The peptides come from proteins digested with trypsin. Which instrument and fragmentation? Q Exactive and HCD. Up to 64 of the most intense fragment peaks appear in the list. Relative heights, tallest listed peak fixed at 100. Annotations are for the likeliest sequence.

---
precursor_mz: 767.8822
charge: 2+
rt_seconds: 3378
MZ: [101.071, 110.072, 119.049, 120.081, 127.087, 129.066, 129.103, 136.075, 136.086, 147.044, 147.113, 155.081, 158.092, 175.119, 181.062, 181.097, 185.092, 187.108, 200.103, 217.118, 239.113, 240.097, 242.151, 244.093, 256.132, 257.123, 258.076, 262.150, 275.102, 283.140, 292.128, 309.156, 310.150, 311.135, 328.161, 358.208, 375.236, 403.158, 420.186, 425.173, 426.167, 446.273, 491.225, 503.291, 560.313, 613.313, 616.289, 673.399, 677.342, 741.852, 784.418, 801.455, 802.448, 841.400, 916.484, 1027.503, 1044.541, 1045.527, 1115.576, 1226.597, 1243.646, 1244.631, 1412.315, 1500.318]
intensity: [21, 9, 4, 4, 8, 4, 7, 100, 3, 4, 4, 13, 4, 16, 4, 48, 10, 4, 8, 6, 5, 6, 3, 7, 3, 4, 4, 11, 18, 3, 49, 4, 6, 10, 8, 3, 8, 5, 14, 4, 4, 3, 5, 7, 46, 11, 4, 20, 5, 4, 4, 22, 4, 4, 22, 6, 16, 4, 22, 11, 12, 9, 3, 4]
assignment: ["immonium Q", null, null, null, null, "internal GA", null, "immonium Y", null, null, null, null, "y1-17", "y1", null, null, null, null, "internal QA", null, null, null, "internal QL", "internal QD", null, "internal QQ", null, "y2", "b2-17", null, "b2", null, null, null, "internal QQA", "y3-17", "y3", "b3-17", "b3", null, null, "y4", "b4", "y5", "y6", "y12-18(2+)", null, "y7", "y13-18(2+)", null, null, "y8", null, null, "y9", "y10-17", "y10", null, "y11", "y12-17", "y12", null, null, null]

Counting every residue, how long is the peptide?
14 amino acid residues.

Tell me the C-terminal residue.
R (arginine).

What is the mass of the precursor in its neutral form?
Neutral mass: 1533.750 Da; formula: (m/z − 1.00728) × 2.

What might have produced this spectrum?
YQQAQDQLGGALSR - 0.99

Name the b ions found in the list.
b2, b3 and b4.

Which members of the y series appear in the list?
y1, y2, y3, y4, y5, y6, y7, y8, y9, y10, y11 and y12.